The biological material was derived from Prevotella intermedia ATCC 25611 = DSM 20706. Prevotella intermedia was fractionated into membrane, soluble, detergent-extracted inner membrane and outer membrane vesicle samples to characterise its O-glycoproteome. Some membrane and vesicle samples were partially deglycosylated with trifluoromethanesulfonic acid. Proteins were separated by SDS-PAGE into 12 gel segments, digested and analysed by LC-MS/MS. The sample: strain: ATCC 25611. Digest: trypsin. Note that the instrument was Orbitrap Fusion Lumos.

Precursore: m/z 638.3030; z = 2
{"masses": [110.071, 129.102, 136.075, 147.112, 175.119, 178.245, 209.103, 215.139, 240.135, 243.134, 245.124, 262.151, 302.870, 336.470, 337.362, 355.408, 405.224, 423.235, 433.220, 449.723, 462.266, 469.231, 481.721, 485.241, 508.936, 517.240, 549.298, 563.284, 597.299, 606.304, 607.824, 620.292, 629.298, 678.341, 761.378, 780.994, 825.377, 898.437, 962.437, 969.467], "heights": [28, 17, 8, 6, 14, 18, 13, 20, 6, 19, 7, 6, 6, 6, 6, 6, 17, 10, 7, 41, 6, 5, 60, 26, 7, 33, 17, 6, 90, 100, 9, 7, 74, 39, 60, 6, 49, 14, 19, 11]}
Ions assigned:
  175.119 y1 +R
  262.151 y2 +S
  462.266 y4 +SI
  549.298 y5 +S
  678.341 y6 +E
  825.377 y7 +M[Oxidation]
  962.437 y8 +H
  481.721 y8(2+)
  517.240 y9(2+) +A
  243.134 b2 +EL
  245.124 y2-NH3
  761.378 y7-CH4SO
  898.437 y8-CH4SO
  449.723 y8-CH4SO(2+)
  485.241 y9-CH4SO(2+)
  433.220 b4-H2O
  215.139 a2
  606.304 prec-CH4SO(2+)
  629.298 prec-H2O(2+)
  209.103 int AH
  110.071 imm. H
Match: ELAHM[Oxidation]ESSISR (0.99)
Mods: oxidation on M5
Chemical formula: C51H86N16O20S
Precursor mass error: -0.8 ppm
Matched intensity: 73%
Cleavages seen: 8 of 10
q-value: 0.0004
Order not fixed by the main ion series: E1-L2, S8-I9